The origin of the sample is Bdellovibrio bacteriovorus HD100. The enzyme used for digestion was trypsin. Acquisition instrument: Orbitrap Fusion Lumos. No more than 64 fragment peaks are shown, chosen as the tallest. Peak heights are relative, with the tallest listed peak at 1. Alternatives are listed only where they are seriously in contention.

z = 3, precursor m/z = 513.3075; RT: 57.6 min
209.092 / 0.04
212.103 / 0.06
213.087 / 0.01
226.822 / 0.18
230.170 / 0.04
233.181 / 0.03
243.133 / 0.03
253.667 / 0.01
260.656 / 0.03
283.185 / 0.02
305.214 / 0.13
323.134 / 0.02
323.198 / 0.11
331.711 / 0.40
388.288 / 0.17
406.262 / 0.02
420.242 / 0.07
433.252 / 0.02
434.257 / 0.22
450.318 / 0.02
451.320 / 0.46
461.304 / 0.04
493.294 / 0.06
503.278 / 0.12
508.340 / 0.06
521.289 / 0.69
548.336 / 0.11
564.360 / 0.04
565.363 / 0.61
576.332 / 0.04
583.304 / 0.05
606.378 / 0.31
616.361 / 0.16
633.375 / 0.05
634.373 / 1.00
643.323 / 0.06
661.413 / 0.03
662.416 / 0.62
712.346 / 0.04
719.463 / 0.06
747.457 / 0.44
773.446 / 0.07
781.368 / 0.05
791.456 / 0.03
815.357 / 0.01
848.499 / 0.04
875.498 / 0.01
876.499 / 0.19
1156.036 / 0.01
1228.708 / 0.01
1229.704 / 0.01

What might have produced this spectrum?
[TMTpro]-ESILEPNK[TMTpro], probability 99%

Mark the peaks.
mz,ion
212.103,int. PN
243.133,int. LE
283.185,y_2++
305.214,tag ion
323.198,y_3-NH3++
331.711,y_3++
406.262,a_1
434.257,b_1
451.320,y_1
493.294,a_2
503.278,b_2-H2O
521.289,b_2
548.336,y_2-NH3
565.363,y_2
606.378,a_3
616.361,b_3-H2O
634.373,b_3
662.416,y_3
719.463,a_4
747.457,b_4
773.446,y_4-H2O
791.456,y_4
848.499,a_5
876.499,b_5